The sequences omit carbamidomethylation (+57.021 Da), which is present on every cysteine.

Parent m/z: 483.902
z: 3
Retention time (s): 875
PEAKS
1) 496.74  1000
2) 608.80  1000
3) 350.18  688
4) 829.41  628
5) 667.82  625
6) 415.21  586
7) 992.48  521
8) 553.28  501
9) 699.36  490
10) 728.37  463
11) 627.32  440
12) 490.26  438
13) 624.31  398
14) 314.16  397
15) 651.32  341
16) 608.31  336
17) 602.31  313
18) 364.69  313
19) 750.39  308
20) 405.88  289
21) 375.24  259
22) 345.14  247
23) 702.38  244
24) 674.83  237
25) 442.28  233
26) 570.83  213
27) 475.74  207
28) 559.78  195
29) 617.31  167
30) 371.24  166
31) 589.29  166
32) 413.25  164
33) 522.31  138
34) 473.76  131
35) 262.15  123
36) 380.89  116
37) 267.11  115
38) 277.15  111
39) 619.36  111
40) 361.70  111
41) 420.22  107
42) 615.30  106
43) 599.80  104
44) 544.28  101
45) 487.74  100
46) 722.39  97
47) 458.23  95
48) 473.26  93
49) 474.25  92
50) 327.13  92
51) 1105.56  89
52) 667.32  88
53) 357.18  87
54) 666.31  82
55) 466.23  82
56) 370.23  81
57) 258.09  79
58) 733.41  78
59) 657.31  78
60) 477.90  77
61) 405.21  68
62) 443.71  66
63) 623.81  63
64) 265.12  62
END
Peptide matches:
1. TDQLYTTHDISR, very strong, 99%
Cleavages seen: 10 of 11; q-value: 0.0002; Source protein: DNA-binding response regulator (MXAN_1093, Q1DDC0); Position in protein: 10-21; Protein's organism: Myxococcus xanthus; Specificity: one end was not made by the enzyme
Identified fragments: 262.15 y2, 375.24 y3, 490.26 y4, 627.32 y5, 314.16 y5^2+, 728.37 y6, 364.69 y6^2+, 829.41 y7, 415.21 y7^2+, 992.48 y8, 496.74 y8^2+, 1105.56 y9, 553.28 y9^2+, 617.31 y10^2+, 674.83 y11^2+, 345.14 b3, 458.23 b4, 487.74 y8-H2O^2+, 544.28 y9-H2O^2+, 608.31 y10-H2O^2+, 608.80 y10-NH3^2+, 666.31 y11-NH3^2+, 327.13 b3-H2O, 477.90 prec-H2O^3+, 265.12 internal YT, 277.15 internal LY, 357.18 internal DQL, 405.21 internal QLY

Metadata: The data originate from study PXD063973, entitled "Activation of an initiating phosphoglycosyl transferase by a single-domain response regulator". Species: Myxococcus xanthus DK 1622. Recorded for this sample: strain: DK1622 background; material: cells. The proteins underwent trypsin digestion. MS/MS on Orbitrap Exploris 480, fragmentation by HCD.